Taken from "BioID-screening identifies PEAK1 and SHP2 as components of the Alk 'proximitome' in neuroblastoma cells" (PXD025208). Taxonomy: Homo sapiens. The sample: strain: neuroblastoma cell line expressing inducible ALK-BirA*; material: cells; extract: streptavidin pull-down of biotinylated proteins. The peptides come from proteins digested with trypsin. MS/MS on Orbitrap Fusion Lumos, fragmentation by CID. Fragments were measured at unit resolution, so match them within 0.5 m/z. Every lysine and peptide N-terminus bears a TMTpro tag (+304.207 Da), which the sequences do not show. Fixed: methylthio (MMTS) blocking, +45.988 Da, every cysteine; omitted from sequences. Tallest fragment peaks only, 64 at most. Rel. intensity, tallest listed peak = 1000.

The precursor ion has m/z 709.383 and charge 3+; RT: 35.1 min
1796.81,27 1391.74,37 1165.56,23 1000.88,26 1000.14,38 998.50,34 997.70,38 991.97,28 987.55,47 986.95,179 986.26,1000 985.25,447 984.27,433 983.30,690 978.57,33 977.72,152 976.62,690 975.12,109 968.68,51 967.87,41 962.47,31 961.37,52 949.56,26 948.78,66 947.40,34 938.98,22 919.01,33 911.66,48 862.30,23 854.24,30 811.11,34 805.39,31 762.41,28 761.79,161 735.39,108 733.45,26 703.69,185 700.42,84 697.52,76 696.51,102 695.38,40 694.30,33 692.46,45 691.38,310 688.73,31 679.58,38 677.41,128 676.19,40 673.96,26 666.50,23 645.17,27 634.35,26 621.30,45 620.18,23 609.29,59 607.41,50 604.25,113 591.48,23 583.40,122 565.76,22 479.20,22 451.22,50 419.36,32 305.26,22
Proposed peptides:
* NSTQPEKESNLDR [99%]
Mods: only the fixed ones
Calculated monoisotopic mass: 2125.1261 Da
Bond coverage: 10 of 12
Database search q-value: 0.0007
Protein match: E3 ubiquitin-protein ligase RBBP6 (RBBP6, Q7Z6E9)
Protein's organism: Homo sapiens
Neutral mass: 2125.127 Da
Residues the ladder does not order: P5-E6, N10-L11
Fragment matches: 419.36 b1; 583.40 y7++; 604.25 y5; 607.41 b3; 696.51 y9++; 703.69 precursor-H2O+++; 733.45 y6; 735.39 b4; 761.79 b8++; 805.39 b9++; 811.11 y11++; 919.01 b11++; 961.37 b6; 962.47 b6 isotope; 976.62 b12++; 1165.56 y7; 1391.74 y9